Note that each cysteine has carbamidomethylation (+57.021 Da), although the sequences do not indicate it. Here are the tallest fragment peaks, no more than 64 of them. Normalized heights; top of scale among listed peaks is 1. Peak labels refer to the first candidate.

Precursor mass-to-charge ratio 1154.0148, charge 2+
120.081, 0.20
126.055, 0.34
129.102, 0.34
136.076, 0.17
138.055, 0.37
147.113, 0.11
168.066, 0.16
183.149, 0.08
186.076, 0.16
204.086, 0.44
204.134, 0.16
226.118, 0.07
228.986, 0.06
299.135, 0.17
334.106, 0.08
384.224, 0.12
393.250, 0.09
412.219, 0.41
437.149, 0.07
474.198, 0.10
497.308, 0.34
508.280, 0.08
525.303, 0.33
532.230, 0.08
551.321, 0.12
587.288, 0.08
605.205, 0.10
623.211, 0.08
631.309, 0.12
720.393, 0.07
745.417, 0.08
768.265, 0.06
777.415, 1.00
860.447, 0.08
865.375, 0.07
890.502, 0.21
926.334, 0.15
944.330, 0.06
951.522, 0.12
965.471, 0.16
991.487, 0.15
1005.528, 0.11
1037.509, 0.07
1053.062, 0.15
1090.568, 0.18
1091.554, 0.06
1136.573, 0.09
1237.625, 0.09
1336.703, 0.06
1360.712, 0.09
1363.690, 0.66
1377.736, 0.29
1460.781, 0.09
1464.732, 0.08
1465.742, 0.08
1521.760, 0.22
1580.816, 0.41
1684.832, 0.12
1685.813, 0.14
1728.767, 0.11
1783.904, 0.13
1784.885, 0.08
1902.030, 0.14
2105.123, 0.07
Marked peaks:
mz,ion
777.415,y7
1363.690,y12
129.102,y1-H2O
1521.760,y14
890.502,y8
120.081,Imm-F
136.076,Imm-Y
926.334,b9-H2O
1684.832,y15
551.321,y5
631.309,int PESAFV
147.113,y1
1005.528,y9
605.205,b6-H2O
474.198,int PNFD
393.250,y3
623.211,b6
1465.742,y13 isotope
1464.732,y13
334.106,int M[+15.9949]GE
437.149,b4
944.330,b9
768.265,b7-H2O
Top hit: MGTM[+15.9949]GEYGTPNFDIPESAFVK
Confidence in the match: likely
Lower-ranked matches: M[+15.9949]GTMGEYGTPNFDIPESAFVK (unlikely)
The peaks do not settle the modification site.
Precursor neutral mass: 2306.015 Da

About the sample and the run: Conditions of this sample: organism: Metallosphaera javensis and Candidatus Micrarchaeota ARM-1; material: whole cells; treatment: co-culture with symbiont ARM-1. Protease used: trypsin. Instrument used: Orbitrap Exploris 480. Fragmentation used: HCD.